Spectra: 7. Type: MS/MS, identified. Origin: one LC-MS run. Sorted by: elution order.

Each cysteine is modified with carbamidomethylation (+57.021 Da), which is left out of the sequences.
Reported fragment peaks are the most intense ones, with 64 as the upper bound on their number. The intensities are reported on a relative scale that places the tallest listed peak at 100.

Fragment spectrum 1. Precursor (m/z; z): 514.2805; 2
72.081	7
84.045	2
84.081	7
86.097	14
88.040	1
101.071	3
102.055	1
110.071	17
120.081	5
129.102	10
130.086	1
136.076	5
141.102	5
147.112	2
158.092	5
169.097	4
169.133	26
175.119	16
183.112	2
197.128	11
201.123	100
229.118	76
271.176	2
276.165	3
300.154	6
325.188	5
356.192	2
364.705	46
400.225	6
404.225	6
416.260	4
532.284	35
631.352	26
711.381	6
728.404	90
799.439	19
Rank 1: DLAPVQQTR
Probability: 0.99
Other contenders: none close
Modifications: none | Monoisotopic mass: 1026.5458 Da | Matched intensity: 90% | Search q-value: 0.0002
Peak annotations:
m/z 72.081: V immonium
m/z 84.045: Q-NH3 immonium
m/z 86.097: L/I immonium
m/z 88.040: a1+
m/z 101.071: Q immonium
m/z 141.102: internal-AP-CO
m/z 158.092: y1-NH3+
m/z 169.097: internal-AP
m/z 169.133: internal-PV-CO
m/z 175.119: y1+
m/z 197.128: internal-PV
m/z 201.123: a2+
m/z 229.118: b2+
m/z 276.165: y2+
m/z 300.154: b3+
m/z 325.188: internal-PVQ
m/z 356.192: y6-NH3++
m/z 364.705: y6++
m/z 400.225: y7++
m/z 404.225: y3+
m/z 532.284: y4+
m/z 631.352: y5+
m/z 711.381: y6-NH3+
m/z 728.404: y6+
m/z 799.439: y7+

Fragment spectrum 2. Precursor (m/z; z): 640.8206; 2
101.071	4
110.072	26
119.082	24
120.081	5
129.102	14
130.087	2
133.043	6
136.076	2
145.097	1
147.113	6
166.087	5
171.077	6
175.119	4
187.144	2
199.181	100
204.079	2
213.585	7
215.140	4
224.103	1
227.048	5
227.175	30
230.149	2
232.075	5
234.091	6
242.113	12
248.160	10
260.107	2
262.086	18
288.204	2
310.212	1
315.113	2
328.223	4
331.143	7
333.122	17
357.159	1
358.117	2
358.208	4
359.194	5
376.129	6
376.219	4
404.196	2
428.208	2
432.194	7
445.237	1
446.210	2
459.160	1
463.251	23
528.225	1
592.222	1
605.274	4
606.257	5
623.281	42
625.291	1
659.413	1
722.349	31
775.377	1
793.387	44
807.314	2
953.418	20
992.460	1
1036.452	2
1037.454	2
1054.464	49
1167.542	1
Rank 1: LITCAVCSQTK
Probability: 0.99
Other contenders: none close
Modifications: only the fixed ones | Monoisotopic mass: 1279.6264 Da | Matched intensity: 81% | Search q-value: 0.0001
Peak annotations:
m/z 101.071: Q immonium
m/z 129.102: y1-H2O+
m/z 130.087: y1-NH3+
m/z 133.043: C(cam) immonium
m/z 147.113: y1+
m/z 187.144: internal-IT-CO
m/z 199.181: a2+
m/z 204.079: internal-CA-CO
m/z 215.140: internal-IT
m/z 227.175: b2+
m/z 230.149: y2-H2O+
m/z 232.075: internal-CA
m/z 234.091: internal-TC-CO
m/z 248.160: y2+
m/z 260.107: internal-VC
m/z 262.086: internal-TC
m/z 310.212: b3-H2O+
m/z 315.113: internal-TCA-H2O
m/z 328.223: b3+
m/z 331.143: internal-CAV
m/z 333.122: internal-TCA
m/z 358.117: internal-CSQ-H2O
m/z 358.208: y3-H2O+
m/z 359.194: y3-NH3+
m/z 376.129: internal-CSQ
m/z 376.219: y3+
m/z 432.194: internal-TCAV
m/z 445.237: y4-H2O+
m/z 446.210: internal-ITCA
m/z 463.251: y4+
m/z 605.274: y5-H2O+
m/z 606.257: y5-NH3+
m/z 623.281: y5+
m/z 722.349: y6+
m/z 775.377: y7-H2O+
m/z 793.387: y7+
m/z 953.418: y8+
m/z 1036.452: y9-H2O+
m/z 1037.454: y9-H2O+ 13C
m/z 1054.464: y9+
m/z 1167.542: y10+

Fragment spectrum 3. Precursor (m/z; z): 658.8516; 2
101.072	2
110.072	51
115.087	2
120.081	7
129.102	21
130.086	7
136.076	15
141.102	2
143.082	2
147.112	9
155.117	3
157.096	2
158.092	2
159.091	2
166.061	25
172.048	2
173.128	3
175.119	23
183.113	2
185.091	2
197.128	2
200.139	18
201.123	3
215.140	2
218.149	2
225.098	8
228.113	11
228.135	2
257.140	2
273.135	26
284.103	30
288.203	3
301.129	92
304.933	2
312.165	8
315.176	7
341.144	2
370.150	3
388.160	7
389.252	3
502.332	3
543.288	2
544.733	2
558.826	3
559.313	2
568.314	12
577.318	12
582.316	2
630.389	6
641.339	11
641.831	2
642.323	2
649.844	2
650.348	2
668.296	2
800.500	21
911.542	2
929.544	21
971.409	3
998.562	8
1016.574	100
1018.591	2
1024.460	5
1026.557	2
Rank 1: YHSEGIQLTIR
Probability: 0.99
Other contenders: none close
Modifications: none | Monoisotopic mass: 1315.6884 Da | Matched intensity: 66% | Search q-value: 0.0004
Peak annotations:
m/z 101.072: Q immonium
m/z 110.072: H immonium
m/z 136.076: Y immonium
m/z 158.092: y1-NH3+
m/z 175.119: y1+
m/z 197.128: internal-LT-H2O
m/z 215.140: internal-LT
m/z 225.098: internal-HS
m/z 273.135: a2+
m/z 288.203: y2+
m/z 301.129: b2+
m/z 370.150: b3-H2O+
m/z 388.160: b3+
m/z 389.252: y3+
m/z 502.332: y4+
m/z 568.314: y10-H2O++
m/z 577.318: y10++
m/z 630.389: y5+
m/z 649.844: prec-H2O++
m/z 650.348: prec-H2O++ 13C
m/z 800.500: y7+
m/z 911.542: y8-H2O+
m/z 929.544: y8+
m/z 998.562: y9-H2O+
m/z 1016.574: y9+

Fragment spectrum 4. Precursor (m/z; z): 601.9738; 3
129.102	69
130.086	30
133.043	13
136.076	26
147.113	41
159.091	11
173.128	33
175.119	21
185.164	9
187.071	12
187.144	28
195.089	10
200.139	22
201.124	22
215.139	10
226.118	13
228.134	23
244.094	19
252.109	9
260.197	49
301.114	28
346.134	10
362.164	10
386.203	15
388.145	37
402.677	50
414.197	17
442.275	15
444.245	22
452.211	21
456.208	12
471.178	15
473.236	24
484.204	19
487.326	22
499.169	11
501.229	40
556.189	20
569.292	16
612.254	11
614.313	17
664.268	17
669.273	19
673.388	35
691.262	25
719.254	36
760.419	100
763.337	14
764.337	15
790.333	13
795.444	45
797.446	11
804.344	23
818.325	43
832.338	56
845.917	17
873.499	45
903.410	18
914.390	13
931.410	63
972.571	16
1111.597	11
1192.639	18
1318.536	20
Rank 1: ISCNHGYVLSGENIIK
Probability: 0.99
Other contenders: none close
Modifications: only the fixed ones | Monoisotopic mass: 1802.8985 Da | Matched intensity: 62% | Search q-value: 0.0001
Peak annotations:
m/z 129.102: y1-H2O+
m/z 130.086: y1-NH3+
m/z 133.043: C(cam) immonium
m/z 136.076: Y immonium
m/z 147.113: y1+
m/z 173.128: a2+
m/z 187.071: internal-GE
m/z 187.144: y3++
m/z 195.089: internal-HG
m/z 200.139: internal-NI-CO
m/z 201.124: b2+
m/z 228.134: internal-NI
m/z 244.094: internal-EN
m/z 252.109: internal-NH
m/z 260.197: y2+
m/z 301.114: internal-GEN
m/z 388.145: internal-SGEN
m/z 414.197: internal-GENI
m/z 487.326: y4+
m/z 499.169: internal-SCNH
m/z 612.254: b5+
m/z 669.273: b6+
m/z 673.388: y6+
m/z 760.419: y7+
m/z 764.337: b14-NH3++
m/z 804.344: a7+
m/z 832.338: b7+
m/z 845.917: y15++
m/z 873.499: y8+
m/z 903.410: a8+
m/z 914.390: b8-NH3+
m/z 931.410: b8+
m/z 972.571: y9+
m/z 1192.639: y11+

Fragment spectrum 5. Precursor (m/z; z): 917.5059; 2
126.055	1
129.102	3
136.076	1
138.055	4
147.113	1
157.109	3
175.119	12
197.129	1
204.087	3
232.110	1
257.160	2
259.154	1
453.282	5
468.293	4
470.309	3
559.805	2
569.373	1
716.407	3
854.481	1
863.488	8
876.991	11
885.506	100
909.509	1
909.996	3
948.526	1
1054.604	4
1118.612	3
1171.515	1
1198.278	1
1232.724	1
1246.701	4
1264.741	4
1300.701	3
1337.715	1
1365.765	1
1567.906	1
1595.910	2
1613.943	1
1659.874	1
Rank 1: RFTTPLPYAAM(ox)VPVVR
Probability: 0.90
Other contenders: none close
Modifications: oxidation on M11 | Monoisotopic mass: 1832.9971 Da | Matched intensity: 71% | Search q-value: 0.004
Peak annotations:
m/z 136.076: Y immonium
m/z 157.109: y1-H2O+
m/z 175.119: y1+
m/z 257.160: y2-NH3+
m/z 453.282: y4-NH3+
m/z 470.309: y4+
m/z 559.805: b10++
m/z 569.373: y5+
m/z 716.407: b6+
m/z 885.506: prec-CH4SO++
m/z 1054.604: y10-CH4SO+
m/z 1118.612: b10+
m/z 1264.741: y12-CH4SO+
m/z 1300.701: b12-CH4SO+
m/z 1659.874: b15+

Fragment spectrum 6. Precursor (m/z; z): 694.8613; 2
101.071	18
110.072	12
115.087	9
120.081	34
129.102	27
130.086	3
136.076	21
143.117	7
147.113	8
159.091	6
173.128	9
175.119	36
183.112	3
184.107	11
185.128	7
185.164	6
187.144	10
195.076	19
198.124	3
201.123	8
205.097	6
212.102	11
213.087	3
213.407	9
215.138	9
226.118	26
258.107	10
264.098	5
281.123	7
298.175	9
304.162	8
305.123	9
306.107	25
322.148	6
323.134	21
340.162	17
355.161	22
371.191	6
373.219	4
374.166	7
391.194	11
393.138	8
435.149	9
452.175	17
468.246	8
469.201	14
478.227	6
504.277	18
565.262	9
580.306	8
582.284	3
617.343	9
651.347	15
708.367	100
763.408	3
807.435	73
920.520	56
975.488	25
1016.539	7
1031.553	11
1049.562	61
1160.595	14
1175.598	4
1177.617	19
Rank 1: NPQELVGFLSER
Probability: 0.99
Other contenders: none close
Modifications: none | Monoisotopic mass: 1387.7096 Da | Matched intensity: 73% | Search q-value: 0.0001
Peak annotations:
m/z 101.071: Q immonium
m/z 120.081: F immonium
m/z 173.128: internal-LS-CO
m/z 175.119: y1+
m/z 183.112: internal-LS-H2O
m/z 184.107: a2+
m/z 195.076: b2-NH3+
m/z 198.124: internal-PQ-CO
m/z 201.123: internal-LS
m/z 205.097: internal-GF
m/z 212.102: b2+
m/z 226.118: internal-PQ
m/z 258.107: internal-QE
m/z 304.162: y2+
m/z 322.148: b3-H2O+
m/z 323.134: b3-NH3+
m/z 340.162: b3+
m/z 355.161: internal-PQE
m/z 371.191: internal-QEL
m/z 374.166: y3-NH3+
m/z 391.194: y3+
m/z 452.175: b4-NH3+
m/z 468.246: internal-PQEL
m/z 469.201: b4+
m/z 504.277: y4+
m/z 565.262: b5-NH3+
m/z 580.306: y10-H2O++
m/z 582.284: b5+
m/z 651.347: y5+
m/z 708.367: y6+
m/z 807.435: y7+
m/z 920.520: y8+
m/z 1031.553: y9-H2O+
m/z 1049.562: y9+
m/z 1160.595: y10-NH3+
m/z 1177.617: y10+

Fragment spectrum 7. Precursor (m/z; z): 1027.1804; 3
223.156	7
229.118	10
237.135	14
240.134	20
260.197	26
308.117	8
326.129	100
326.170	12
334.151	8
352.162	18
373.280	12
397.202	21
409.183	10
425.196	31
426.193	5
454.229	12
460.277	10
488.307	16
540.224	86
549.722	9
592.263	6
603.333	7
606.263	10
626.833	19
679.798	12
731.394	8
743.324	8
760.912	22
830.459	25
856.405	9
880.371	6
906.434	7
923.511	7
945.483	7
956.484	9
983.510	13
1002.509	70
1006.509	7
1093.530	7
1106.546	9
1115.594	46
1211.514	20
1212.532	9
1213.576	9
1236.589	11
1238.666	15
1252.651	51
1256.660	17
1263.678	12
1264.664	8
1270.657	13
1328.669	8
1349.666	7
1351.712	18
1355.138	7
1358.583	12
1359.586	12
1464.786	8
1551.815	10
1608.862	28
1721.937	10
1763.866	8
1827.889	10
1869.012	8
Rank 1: MGHVDPM(ox)QEGLFIGSLVHIGDVQDDILK
Probability: 0.99
Other contenders: none close
Modifications: oxidation on M7 | Monoisotopic mass: 3078.5154 Da | Matched intensity: 74% | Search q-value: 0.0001
Peak annotations:
m/z 229.118: internal-DI
m/z 237.135: internal-HV
m/z 260.197: y2+
m/z 308.117: b3-H2O+
m/z 326.129: b3+
m/z 352.162: internal-HVD
m/z 373.280: y3+
m/z 397.202: a4+
m/z 409.183: internal-GHVD
m/z 425.196: b4+
m/z 488.307: y4+
m/z 540.224: b5+
m/z 549.722: b10++
m/z 603.333: y5+
m/z 606.263: b11++
m/z 626.833: y11++
m/z 679.798: b12++
m/z 731.394: y6+
m/z 830.459: y7+
m/z 856.405: b16-NH3++
m/z 945.483: y8+
m/z 1002.509: y9+
m/z 1115.594: y10+
m/z 1211.514: b11+
m/z 1252.651: y11+
m/z 1270.657: y23++
m/z 1351.712: y12+
m/z 1358.583: b12+
m/z 1359.586: b12+ 13C
m/z 1464.786: y13+
m/z 1551.815: y14+
m/z 1608.862: y15+
m/z 1721.937: y16+
m/z 1763.866: b17-CH4SO+
m/z 1827.889: b17+
m/z 1869.012: y17+

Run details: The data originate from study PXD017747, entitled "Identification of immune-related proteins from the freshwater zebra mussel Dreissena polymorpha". Biological source: Dreissena polymorpha. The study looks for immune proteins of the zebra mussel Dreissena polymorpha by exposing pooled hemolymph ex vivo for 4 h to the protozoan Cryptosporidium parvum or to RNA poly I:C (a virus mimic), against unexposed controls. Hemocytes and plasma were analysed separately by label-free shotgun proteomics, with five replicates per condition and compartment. Protein digestion was performed with trypsin. The experiment used Q Exactive HF as its mass spectrometer.